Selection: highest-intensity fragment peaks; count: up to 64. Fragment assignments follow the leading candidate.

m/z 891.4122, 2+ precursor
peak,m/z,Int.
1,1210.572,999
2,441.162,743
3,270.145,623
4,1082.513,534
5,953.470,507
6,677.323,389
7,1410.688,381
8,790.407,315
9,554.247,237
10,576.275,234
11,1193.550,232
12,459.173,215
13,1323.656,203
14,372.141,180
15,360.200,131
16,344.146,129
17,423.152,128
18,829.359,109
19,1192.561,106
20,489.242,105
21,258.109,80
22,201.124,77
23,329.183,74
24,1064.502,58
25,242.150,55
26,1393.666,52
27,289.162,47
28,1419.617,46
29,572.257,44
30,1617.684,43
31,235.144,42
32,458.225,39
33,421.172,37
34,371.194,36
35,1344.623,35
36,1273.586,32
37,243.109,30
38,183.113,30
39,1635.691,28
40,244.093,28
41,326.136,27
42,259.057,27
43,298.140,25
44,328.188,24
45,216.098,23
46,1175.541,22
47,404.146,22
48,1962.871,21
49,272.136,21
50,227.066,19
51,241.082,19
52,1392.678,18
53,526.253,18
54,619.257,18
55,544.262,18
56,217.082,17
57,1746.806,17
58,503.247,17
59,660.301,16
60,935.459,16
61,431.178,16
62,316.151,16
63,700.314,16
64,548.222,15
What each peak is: [(289.162, "y2"), (360.200, "y3"), (489.242, "y4"), (576.275, "y5"), (677.323, "y6"), (790.407, "y7"), (953.470, "y8"), (1082.513, "y9"), (1210.572, "y10"), (1323.656, "y11"), (1410.688, "y12"), (259.057, "b2"), (372.141, "b3"), (459.173, "b4"), (572.257, "b5"), (700.314, "b6"), (829.359, "b7"), (272.136, "y2-NH3"), (660.301, "y6-NH3"), (935.459, "y8-H2O"), (1064.502, "y9-H2O"), (1192.561, "y10-H2O"), (1193.550, "y10-NH3"), (1392.678, "y12-H2O"), (1393.666, "y12-NH3"), (441.162, "b4-H2O"), (554.247, "b5-H2O"), (344.146, "a3"), (431.178, "a4"), (544.262, "a5"), (183.113, "int. IS-H2O"), (201.124, "int. IS"), (217.082, "int. SE"), (242.150, "int. IQ"), (258.109, "int. QE"), (298.140, "int. DIS-H2O"), (316.151, "int. DIS"), (329.183, "int. SIQ"), (371.194, "int. IQE"), (421.172, "int. QEY"), (458.225, "int. SIQE")]
Top candidate: (+27.99)-DDISIQEYLTSEANR
P(correct): 85%
Other possibilities: something unlisted (15%)
PTMs: formylation on the N-terminus
Mass error: -0.9 ppm
Intensity explained: 84%
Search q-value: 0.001
Species: Saccharomyces cerevisiae

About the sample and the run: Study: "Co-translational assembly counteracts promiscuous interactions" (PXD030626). The sample material stems from Saccharomyces cerevisiae. Recorded for this sample: material: affinity pull-down eluate. The enzyme used for digestion was trypsin. The peptides were measured on Orbitrap Fusion Lumos. These are deconvoluted peaks, so an ion of higher charge, the precursor included, can appear at its 1+ m/z.